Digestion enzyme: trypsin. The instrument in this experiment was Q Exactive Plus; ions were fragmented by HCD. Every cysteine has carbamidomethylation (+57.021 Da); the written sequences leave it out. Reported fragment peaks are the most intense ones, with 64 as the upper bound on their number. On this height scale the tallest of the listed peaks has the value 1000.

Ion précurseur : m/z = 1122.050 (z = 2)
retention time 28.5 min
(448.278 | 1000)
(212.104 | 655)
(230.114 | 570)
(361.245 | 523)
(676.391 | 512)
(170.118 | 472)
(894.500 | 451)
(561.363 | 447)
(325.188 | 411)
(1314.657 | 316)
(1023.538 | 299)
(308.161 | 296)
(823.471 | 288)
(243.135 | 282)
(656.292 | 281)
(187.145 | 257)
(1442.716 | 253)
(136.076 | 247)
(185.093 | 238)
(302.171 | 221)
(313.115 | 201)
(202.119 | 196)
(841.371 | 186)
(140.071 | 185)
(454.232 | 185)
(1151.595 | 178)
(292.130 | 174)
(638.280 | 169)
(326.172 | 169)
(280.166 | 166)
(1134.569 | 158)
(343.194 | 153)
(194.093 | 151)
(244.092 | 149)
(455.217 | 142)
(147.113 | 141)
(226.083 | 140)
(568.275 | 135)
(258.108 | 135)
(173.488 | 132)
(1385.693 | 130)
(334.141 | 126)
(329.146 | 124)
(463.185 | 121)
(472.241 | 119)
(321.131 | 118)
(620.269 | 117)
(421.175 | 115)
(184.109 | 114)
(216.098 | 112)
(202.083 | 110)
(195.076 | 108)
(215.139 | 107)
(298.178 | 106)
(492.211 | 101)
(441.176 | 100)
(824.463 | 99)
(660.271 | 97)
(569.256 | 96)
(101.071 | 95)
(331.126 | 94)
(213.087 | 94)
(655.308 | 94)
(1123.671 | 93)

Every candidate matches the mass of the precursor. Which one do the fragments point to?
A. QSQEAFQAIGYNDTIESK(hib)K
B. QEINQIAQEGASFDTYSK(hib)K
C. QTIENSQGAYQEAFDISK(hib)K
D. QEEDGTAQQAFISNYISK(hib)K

C, peptide QTIENSQGAYQEAFDISK(hib)K. b and y ions matched to peaks: 4 for A, 4 for B, 14 for C and 5 for D.

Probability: 85%
Other candidates: QTIENSQGAYQEAFDISKK(hib) (prob. 5%)
Fragment annotation, taking the likeliest candidate: 101.071 -> a1, 136.076 -> Imm-Y, 147.113 -> y1, 187.145 -> int TI-CO, 202.083 -> int NS, 202.119 -> a2, 212.104 -> b2-H2O, 213.087 -> b2-NH3, 215.139 -> int TI, 216.098 -> int SQ, 226.083 -> int EN-H2O, 230.114 -> b2, 243.135 -> int IE, 244.092 -> int EN, 258.108 -> int QE, 292.130 -> int YQ, 302.171 -> int SK(hib), 313.115 -> int ENS-H2O, 325.188 -> b3-H2O, 326.172 -> b3-NH3, 329.146 -> int QEA, 331.126 -> int ENS, 334.141 -> int AFD, 343.194 -> b3, 361.245 -> y2, 421.175 -> int YQE, 448.278 -> y3, 454.232 -> b4-H2O, 455.217 -> b4-NH3, 463.185 -> int EAFD, 472.241 -> b4, 492.211 -> int AYQE, 561.363 -> y4, 568.275 -> b5-H2O, 569.256 -> b5-NH3, 655.308 -> b6-H2O, 656.292 -> b6-NH3, 676.391 -> y5, 841.371 -> b8-NH3, 894.500 -> y7, 1023.538 -> y8, 1134.569 -> y9-NH3, 1151.595 -> y9, 1314.657 -> y10, 1385.693 -> y11, 1442.716 -> y12